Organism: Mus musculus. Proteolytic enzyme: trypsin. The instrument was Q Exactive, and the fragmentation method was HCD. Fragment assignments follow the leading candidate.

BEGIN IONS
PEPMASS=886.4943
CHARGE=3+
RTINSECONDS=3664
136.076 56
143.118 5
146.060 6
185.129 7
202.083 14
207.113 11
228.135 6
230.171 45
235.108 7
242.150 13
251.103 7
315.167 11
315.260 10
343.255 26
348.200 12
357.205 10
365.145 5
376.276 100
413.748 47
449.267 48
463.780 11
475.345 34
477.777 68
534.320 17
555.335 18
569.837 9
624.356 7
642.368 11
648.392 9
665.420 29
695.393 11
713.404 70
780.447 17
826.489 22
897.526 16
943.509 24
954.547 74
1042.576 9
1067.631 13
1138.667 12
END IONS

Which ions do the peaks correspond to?
y1+ 376.276; y2+ 475.345; y3+ 665.420; y4+ 780.447; y5+ 943.509; y6+ 1042.576; b1+ 343.255; b3+ 555.335; b4+ 642.368; b5+ 713.404; b6+ 826.489; b7+ 897.526; b8+ 954.547; b9+ 1067.631; b10+ 1138.667; y3-NH3+ 648.392; b4-H2O+ 624.356; b5-H2O+ 695.393; a1+ 315.260; int. AL 185.129; int. SN 202.083; int. AY-CO 207.113; int. NL 228.135; int. AY 235.108; int. LAG 242.150; int. YS 251.103; int. SNL 315.167; int. YSN 365.145; imm. Y 136.076; intact tag 230.171

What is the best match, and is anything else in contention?
(+229.16)-LPDSALAGLAYSNLVYDW(+3.99)VK(+229.16), 0.90